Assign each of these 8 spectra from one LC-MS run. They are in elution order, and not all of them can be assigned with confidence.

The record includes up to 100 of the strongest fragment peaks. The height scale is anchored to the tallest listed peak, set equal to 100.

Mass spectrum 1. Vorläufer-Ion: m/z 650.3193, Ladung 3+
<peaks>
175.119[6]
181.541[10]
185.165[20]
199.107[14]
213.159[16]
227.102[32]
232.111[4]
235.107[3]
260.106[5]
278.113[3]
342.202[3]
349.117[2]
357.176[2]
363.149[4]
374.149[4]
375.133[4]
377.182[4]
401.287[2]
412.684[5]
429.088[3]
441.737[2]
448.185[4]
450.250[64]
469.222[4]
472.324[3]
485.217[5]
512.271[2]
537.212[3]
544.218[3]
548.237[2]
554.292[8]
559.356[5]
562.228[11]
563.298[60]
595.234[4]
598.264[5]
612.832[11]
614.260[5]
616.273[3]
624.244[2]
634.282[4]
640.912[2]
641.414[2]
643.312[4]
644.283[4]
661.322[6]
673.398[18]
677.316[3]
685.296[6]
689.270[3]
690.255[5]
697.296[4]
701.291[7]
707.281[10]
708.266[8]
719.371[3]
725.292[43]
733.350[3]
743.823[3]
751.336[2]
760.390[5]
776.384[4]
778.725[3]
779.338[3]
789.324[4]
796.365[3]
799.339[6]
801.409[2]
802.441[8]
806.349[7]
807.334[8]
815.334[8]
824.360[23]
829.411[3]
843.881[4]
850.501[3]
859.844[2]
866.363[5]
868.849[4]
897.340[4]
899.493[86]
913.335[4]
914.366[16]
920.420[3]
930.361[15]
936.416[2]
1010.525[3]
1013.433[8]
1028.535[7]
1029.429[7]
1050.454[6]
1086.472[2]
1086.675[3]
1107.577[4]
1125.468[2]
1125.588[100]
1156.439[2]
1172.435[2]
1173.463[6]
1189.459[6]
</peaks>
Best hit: TSC[+57.0215]VNYVPEPENSALLR
Match probability: 0.99
Calculated mass: 1947.9360 Da | Error: +0.0 ppm | Explained intensity: 66% | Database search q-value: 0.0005 | Protein: 26S proteasome non-ATPase regulatory subunit 2 (PSMD2, Q13200) | Species: Homo sapiens | Peptide ends: one end was not made by the enzyme
Fragment ions: [(175.12, "y1"), (199.11, "internal PE-CO"), (227.10, "internal PE"), (232.11, "internal C[+57.0215]V-CO"), (260.11, "internal C[+57.0215]V"), (278.11, "internal NY"), (349.12, "b3"), (374.15, "internal C[+57.0215]VN"), (377.18, "internal VNY"), (401.29, "y3"), (441.74, "y8-NH3(2+)"), (448.19, "b4"), (450.25, "y8(2+)"), (472.32, "y4"), (537.21, "internal C[+57.0215]VNY"), (544.22, "b5-H2O"), (554.29, "y10-H2O(2+)"), (559.36, "y5"), (562.23, "b5"), (563.30, "y10(2+)"), (612.83, "y11(2+)"), (673.40, "y6"), (697.30, "a6"), (707.28, "b6-H2O"), (708.27, "b6-NH3"), (725.29, "b6"), (796.37, "a7"), (802.44, "y7"), (806.35, "b7-H2O"), (807.33, "b7-NH3"), (824.36, "b7"), (899.49, "y8"), (1010.53, "y9-H2O"), (1028.54, "y9"), (1050.45, "b9"), (1107.58, "y10-H2O"), (1125.59, "y10")]

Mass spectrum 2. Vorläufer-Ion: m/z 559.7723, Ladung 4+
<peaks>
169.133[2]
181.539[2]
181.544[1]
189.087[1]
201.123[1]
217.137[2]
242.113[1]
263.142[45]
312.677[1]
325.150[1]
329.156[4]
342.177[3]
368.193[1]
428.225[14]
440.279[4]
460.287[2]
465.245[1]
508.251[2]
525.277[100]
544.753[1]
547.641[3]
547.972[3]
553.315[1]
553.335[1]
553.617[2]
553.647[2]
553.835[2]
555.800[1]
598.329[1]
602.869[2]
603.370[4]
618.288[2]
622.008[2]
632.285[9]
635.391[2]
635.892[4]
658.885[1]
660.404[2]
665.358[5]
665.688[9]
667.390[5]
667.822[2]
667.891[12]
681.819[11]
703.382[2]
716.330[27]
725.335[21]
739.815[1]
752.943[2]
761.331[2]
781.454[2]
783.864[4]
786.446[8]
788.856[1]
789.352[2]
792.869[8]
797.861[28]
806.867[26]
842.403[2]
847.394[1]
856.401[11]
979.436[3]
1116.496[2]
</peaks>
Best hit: TSAKEEDAFHFVSYVPVN[-17.0265]GR
Match probability: 0.70
Fragment ions: [(189.09, "b2"), (242.11, "b3-H2O"), (263.14, "y5(2+)"), (312.68, "y6(2+)"), (329.16, "y3"), (428.23, "y4"), (508.25, "y5-NH3"), (525.28, "y5"), (632.29, "b11(2+)"), (681.82, "b12(2+)"), (716.33, "b13-H2O(2+)"), (725.34, "b13(2+)"), (761.33, "b7"), (797.86, "b14-H2O(2+)"), (806.87, "b14(2+)"), (847.39, "b15-H2O(2+)"), (856.40, "b15(2+)"), (979.44, "b9"), (1116.50, "b10")]

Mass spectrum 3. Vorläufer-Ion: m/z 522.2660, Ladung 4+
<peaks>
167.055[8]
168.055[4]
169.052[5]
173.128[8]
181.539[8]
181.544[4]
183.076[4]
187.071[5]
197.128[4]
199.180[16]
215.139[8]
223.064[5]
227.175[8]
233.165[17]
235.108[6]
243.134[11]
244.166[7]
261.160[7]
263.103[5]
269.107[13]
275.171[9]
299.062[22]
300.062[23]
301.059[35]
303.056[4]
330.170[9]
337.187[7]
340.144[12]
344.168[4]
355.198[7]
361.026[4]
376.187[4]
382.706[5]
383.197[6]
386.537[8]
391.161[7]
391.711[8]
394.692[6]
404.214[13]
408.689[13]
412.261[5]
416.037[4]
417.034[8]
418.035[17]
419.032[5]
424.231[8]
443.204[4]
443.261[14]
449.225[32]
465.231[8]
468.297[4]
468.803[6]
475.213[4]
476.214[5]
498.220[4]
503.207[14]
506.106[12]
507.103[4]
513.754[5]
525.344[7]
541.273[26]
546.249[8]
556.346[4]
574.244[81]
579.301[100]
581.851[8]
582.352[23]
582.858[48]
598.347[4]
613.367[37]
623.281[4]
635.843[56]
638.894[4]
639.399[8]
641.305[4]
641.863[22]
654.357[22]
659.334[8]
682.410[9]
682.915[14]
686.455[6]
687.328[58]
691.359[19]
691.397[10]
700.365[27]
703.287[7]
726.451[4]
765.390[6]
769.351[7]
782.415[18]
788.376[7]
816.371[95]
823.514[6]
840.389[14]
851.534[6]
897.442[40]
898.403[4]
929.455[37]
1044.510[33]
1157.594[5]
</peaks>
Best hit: MHAYALELLFDQLHEGAK
Match probability: 0.99
Calculated mass: 2085.0353 Da | Error: -0.2 ppm | Explained intensity: 63% | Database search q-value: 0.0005 | Protein: Protein-L-isoaspartate(D-aspartate) O-methyltransferase (PCMT1, P22061) | Species: Homo sapiens | Peptide ends: one end was not made by the enzyme
Fragment ions: [(187.07, "internal EG"), (199.18, "internal LL-CO"), (215.14, "internal LE-CO"), (227.18, "internal LL"), (233.17, "internal LF-CO"), (235.11, "internal AY"), (243.13, "internal LE"), (261.16, "internal LF"), (263.10, "internal FD"), (269.11, "b2"), (275.17, "y3"), (340.14, "b3"), (344.17, "b6(2+)"), (376.19, "internal LFD"), (382.71, "y7-H2O(2+)"), (383.20, "y7-NH3(2+)"), (386.54, "y10(3+)"), (391.16, "internal FDQ"), (391.71, "y7(2+)"), (404.21, "y4"), (408.69, "b7(2+)"), (424.23, "y11(3+)"), (443.20, "internal HAYA"), (449.23, "y8(2+)"), (465.23, "b8(2+)"), (475.21, "a4"), (503.21, "b4"), (513.75, "y9-H2O(2+)"), (541.27, "y5"), (546.25, "a5"), (574.24, "b5"), (579.30, "y10(2+)"), (635.84, "y11(2+)"), (654.36, "y6"), (659.33, "a6"), (687.33, "b6"), (691.36, "y12-H2O(2+)"), (700.37, "y12(2+)"), (765.39, "y7-NH3"), (782.42, "y7"), (788.38, "a7"), (816.37, "b7"), (897.44, "y8"), (929.46, "b8"), (1044.51, "y9"), (1157.59, "y10")]

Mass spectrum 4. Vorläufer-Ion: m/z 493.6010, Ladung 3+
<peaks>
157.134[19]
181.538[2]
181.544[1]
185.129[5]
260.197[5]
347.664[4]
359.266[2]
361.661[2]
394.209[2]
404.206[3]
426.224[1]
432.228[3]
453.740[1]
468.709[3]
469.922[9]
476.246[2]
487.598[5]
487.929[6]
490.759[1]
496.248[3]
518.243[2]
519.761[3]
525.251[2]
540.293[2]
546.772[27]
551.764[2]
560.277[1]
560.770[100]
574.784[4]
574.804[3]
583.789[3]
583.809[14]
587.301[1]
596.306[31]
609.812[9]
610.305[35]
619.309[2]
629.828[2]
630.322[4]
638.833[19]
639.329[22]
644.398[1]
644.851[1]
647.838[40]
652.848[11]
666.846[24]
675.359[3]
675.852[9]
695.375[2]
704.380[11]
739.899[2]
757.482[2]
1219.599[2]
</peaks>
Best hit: no reliable match

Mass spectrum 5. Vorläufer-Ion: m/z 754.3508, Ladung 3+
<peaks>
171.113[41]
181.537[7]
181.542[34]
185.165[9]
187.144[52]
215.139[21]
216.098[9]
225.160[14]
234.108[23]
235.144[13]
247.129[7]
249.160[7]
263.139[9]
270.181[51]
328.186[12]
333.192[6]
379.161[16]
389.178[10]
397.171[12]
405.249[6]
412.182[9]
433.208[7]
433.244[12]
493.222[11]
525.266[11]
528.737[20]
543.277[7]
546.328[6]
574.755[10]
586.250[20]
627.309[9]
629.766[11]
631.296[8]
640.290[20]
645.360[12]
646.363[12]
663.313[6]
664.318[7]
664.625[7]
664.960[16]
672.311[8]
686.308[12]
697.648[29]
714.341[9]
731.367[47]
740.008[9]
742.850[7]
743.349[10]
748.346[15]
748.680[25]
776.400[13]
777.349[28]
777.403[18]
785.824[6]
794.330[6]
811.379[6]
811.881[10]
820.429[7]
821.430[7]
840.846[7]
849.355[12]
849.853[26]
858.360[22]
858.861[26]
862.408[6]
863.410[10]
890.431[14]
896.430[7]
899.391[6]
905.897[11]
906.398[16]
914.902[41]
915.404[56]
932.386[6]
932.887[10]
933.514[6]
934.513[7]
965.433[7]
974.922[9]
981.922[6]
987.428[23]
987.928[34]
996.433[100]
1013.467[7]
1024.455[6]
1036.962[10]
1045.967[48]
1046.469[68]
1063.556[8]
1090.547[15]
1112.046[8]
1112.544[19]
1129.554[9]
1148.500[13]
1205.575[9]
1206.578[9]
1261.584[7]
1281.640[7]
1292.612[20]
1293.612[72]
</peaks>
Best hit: GLVYIQQTDDSLIHFC[+57.0215]WK plus a calcium ion in place of two protons (+37.947 Da), site not determined
Match probability: 0.90
Protein: Proteasomal ubiquitin receptor ADRM1 (ADRM1, Q16186) | Species: Homo sapiens
Fragment ions: [(171.11, "b2"), (270.18, "b3"), (333.19, "y2"), (389.18, "y5(2+)"), (405.25, "a4"), (433.24, "b4"), (493.22, "y3"), (546.33, "b5"), (640.29, "y4"), (664.63, "y15(3+)"), (697.65, "y16(3+)"), (748.35, "precursor-H2O(3+)"), (748.68, "precursor-NH3(3+)"), (777.35, "y5"), (785.82, "y12-NH3(2+)"), (794.33, "y12(2+)"), (811.38, "b14(2+)"), (811.88, "b14(2+) iso1"), (849.36, "y13-H2O(2+)"), (849.85, "y13-NH3(2+)"), (858.36, "y13(2+)"), (858.86, "y13(2+) iso1"), (890.43, "y6"), (905.90, "y14-H2O(2+)"), (906.40, "y14-H2O(2+) iso1"), (914.90, "y14(2+)"), (915.40, "y14(2+) iso1"), (987.43, "y15-H2O(2+)"), (987.93, "y15-NH3(2+)"), (996.43, "y15(2+)"), (1036.96, "y16-H2O(2+)"), (1045.97, "y16(2+)"), (1046.47, "y16(2+) iso1"), (1090.55, "y8"), (1205.58, "y9"), (1206.58, "y9 iso1")]

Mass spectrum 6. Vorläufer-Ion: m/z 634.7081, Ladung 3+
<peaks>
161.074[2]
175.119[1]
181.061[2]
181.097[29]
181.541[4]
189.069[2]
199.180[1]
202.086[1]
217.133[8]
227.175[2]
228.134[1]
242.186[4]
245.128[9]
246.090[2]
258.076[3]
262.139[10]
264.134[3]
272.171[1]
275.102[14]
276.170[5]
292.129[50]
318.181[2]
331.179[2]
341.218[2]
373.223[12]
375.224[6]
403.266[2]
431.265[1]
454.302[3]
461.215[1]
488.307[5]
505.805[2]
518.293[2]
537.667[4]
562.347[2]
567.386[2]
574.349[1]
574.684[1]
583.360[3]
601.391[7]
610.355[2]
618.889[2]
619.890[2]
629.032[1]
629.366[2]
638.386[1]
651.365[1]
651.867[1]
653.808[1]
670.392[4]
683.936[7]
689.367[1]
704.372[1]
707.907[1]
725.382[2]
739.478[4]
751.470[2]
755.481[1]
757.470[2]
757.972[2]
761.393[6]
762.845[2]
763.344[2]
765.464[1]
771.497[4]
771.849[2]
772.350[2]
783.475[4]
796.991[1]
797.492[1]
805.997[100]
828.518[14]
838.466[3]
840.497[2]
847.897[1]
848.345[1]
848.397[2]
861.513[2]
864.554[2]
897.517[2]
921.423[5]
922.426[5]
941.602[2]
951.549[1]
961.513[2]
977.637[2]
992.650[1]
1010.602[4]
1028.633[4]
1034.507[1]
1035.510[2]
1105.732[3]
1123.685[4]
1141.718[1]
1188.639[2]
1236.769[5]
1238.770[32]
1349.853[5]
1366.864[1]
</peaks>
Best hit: YQPFKPLSIGGIIILKD
Match probability: 0.99
Calculated mass: 1901.1026 Da | Error: -0.1 ppm | Explained intensity: 70% | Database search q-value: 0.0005 | Protein: 26S proteasome non-ATPase regulatory subunit 1 (PSMD1, Q99460) | Species: Homo sapiens | Peptide ends: one end was not made by the enzyme
Fragment ions: [(199.18, "internal II-CO"), (217.13, "internal PF-CO"), (227.18, "internal II"), (228.13, "internal IGG"), (242.19, "internal LK"), (245.13, "internal PF"), (262.14, "y2"), (264.13, "a2"), (275.10, "b2-NH3"), (276.17, "internal FK"), (292.13, "b2"), (341.22, "internal IGGI"), (373.22, "internal PFK"), (375.22, "y3"), (488.31, "y4"), (537.67, "y15(3+)"), (583.36, "internal PFKPL"), (601.39, "y5"), (619.89, "y12(2+)"), (629.03, "precursor-NH3(3+)"), (629.37, "precursor-NH3(3+) iso1"), (651.37, "b12(2+)"), (651.87, "b12(2+) iso1"), (670.39, "internal PFKPLS"), (683.94, "y13(2+)"), (707.91, "b13(2+)"), (757.47, "y14(2+)"), (757.97, "y14(2+) iso1"), (761.39, "b6"), (771.50, "y7"), (796.99, "y15-H2O(2+)"), (797.49, "y15-H2O(2+) iso1"), (806.00, "y15(2+)"), (828.52, "y8"), (861.51, "y16-NH3(2+)"), (941.60, "y9"), (961.51, "b8"), (1028.63, "y10"), (1141.72, "y11"), (1188.64, "b11"), (1238.77, "y12"), (1366.86, "y13")]

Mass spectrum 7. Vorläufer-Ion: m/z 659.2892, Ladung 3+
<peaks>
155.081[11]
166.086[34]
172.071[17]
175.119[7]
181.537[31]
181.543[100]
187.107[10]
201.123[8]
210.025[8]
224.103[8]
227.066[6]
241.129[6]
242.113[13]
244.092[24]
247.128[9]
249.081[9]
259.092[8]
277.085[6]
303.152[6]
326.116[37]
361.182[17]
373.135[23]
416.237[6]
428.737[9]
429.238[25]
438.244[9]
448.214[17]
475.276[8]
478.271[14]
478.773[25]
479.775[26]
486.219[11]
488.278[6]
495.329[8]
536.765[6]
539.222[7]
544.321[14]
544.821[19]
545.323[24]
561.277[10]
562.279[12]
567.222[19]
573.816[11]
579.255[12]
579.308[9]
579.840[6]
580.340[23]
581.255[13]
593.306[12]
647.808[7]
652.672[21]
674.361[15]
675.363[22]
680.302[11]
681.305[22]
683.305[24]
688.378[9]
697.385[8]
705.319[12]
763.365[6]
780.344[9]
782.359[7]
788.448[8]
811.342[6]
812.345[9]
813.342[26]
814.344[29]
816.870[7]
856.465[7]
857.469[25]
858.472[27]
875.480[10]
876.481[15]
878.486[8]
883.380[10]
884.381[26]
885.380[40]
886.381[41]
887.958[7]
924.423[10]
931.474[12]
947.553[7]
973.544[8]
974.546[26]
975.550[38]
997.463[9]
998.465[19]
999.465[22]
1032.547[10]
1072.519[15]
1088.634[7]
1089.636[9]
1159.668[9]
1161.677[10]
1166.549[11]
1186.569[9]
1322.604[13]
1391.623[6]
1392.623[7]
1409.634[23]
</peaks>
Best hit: DQELYFFHELSPGSC[+57.0215]F
Match probability: 0.99
Calculated mass: 1974.8458 Da | Error: -0.0 ppm | Explained intensity: 15% | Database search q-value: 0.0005 | Protein: Threonine--tRNA ligase 1, cytoplasmic (TARS1, P26639) | Species: Homo sapiens | Peptide ends: one end was not made by the enzyme
Fragment ions: [(166.09, "y1"), (227.07, "b2-NH3"), (244.09, "b2"), (326.12, "y2"), (373.14, "b3"), (486.22, "b4"), (567.22, "y5"), (705.32, "b11(2+)"), (782.36, "b13(2+)"), (816.87, "b14-H2O(2+)"), (1322.60, "b10"), (1391.62, "b11-H2O"), (1392.62, "b11-H2O iso1"), (1409.63, "b11")]

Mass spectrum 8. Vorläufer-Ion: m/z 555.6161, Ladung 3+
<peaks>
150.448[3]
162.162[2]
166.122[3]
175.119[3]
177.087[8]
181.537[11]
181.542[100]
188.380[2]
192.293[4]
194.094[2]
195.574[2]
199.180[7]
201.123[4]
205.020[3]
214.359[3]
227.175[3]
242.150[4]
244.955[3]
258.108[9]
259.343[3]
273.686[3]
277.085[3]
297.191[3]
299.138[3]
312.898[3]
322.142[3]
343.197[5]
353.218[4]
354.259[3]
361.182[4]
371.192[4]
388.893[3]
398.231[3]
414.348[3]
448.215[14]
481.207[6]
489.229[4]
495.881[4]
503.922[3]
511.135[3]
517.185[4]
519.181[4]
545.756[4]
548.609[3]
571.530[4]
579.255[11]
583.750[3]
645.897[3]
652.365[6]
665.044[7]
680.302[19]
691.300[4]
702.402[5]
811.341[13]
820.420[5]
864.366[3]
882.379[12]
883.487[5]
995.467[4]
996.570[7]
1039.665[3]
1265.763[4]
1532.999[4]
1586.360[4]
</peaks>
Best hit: AADIISVLAMTMSGER
Match probability: 0.99
Calculated mass: 1663.8273 Da | Error: -0.5 ppm | Explained intensity: 28% | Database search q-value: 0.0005 | Protein: 26S proteasome non-ATPase regulatory subunit 2 (PSMD2, Q13200) | Species: Homo sapiens | Peptide ends: one end was not made by the enzyme
Fragment ions: [(175.12, "y1"), (258.11, "b3"), (343.20, "a4"), (361.18, "y3"), (371.19, "b4"), (448.22, "y4"), (489.23, "y9-H2O(2+)"), (579.26, "y5"), (652.37, "b7-H2O"), (680.30, "y6"), (811.34, "y7"), (864.37, "y8-H2O"), (882.38, "y8"), (995.47, "y9")]

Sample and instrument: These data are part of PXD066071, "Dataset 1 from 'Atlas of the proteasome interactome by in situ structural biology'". The sample was sourced from Homo sapiens. Sample conditions: treatment: in situ SDA crosslinking with UV; fraction: SEC fraction 8. enzyme=trypsin. The instrument was Orbitrap Eclipse.